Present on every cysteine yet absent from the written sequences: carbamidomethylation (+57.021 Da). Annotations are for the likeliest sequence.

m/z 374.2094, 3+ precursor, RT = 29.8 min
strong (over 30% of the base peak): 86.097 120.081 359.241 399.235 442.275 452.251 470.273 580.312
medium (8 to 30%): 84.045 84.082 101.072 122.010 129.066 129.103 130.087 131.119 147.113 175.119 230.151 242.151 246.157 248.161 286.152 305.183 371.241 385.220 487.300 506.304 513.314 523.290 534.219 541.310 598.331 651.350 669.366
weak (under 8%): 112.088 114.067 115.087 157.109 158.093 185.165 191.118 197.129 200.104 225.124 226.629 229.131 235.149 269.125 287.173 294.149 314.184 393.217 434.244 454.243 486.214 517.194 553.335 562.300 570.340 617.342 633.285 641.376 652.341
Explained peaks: y1 +K = 147.113 | y2 +T = 248.161 | y3 +G = 305.183 | y4 +F = 452.251 | y4 2+ = 226.629 | y5 +A = 523.290 | y6 +G = 580.312 | y7 +A = 651.350 | b2 +RE = 286.152 | b3 +L = 399.235 | b4 +A = 470.273 | b5 +A = 541.310 | b6 +G = 598.331 | b7 +A = 669.366 | y1-H2O = 129.103 | y1-NH3 = 130.087 | y2-H2O = 230.151 | y3-H2O = 287.173 | y4-H2O = 434.244 | y6-H2O = 562.300 | b2-NH3 = 269.125 | b3-H2O 2+ = 191.118 | b7-NH3 = 652.341 | a3 = 371.241 | a4 = 442.275 | a5 = 513.314 | a6 = 570.340 | a7 = 641.376 | internal-AG-CO = 101.072 | internal-AG = 129.066 | internal-AAG = 200.104 | imm. E-H2O = 84.045 | imm. K-NH3 = 84.082 | imm. L/I = 86.097 | imm. R-NH3 = 112.088 | imm. F = 120.081
Leading candidate: RELAAGAFGTK
Confidence: firm
Monoisotopic mass: 1119.6037 Da
Precursor error: +2.4 ppm
Cleavages seen: 9 of 10
Species: Homo sapiens
Neutral mass: 1119.606 Da

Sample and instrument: Source species: Homo sapiens. Conditions of this sample: treatment: SP1 motif DNA; method: label-free; digestion: trypsin and LysC. Digestion was done with trypsin. Which fragmentation method? HCD.